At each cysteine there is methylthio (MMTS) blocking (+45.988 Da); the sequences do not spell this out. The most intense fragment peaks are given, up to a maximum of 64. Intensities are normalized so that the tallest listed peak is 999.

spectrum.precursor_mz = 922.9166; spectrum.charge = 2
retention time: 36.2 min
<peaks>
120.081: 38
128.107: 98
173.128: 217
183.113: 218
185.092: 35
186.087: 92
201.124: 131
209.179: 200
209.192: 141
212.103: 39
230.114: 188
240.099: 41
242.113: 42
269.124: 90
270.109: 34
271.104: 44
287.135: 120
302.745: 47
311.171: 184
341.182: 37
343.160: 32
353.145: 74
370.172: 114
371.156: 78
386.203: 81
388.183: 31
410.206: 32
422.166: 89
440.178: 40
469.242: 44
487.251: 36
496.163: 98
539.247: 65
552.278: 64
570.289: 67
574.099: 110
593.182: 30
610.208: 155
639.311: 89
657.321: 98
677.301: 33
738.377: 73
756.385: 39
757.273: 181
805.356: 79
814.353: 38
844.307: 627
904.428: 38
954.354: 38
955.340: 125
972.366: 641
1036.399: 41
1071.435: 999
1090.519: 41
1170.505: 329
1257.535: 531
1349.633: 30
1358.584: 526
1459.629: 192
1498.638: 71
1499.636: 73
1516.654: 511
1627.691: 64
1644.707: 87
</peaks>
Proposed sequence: VTQGTTSVVQSFNRGDC
Reliability: near certain, 99%
Mods: only the fixed ones
Theoretical neutral mass: 1843.8193 Da
Error: -0.3 ppm
Matched intensity: 79%
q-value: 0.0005
Assignments:
ion	m/z
Imm-F	120.081
a2	173.128
b2-H2O	183.113
internal QG	186.087
b2	201.124
internal TQ-H2O	212.103
internal TQ	230.114
internal TQG-H2O	269.124
internal TQG	287.135
b3-H2O	311.171
b4	386.203
internal TQGT	388.183
b5-H2O	469.242
b5	487.251
y4	496.163
b6-H2O	570.289
y5-NH3	593.182
y5	610.208
b7-H2O	657.321
b8-H2O	756.385
y6	757.273
y15-NH3++	814.353
y7	844.307
y8-H2O	954.354
y8-NH3	955.340
y8	972.366
y9	1071.435
y10	1170.505
y11	1257.535
y12	1358.584
y13	1459.629
y14-H2O	1498.638
y14-NH3	1499.636
y14	1516.654
y15-NH3	1627.691
y15	1644.707

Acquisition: Organisms in this study: Caenorhabditis elegans and Homo sapiens. Sample details: strain: HEK293; material: cells; genotype: HA::AdipoR2 stable expression; extract: anti-HA immunoprecipitate; method: Q Exactive HF, HCD. The protein sample was treated with trypsin for digestion. Fragmentation = HCD.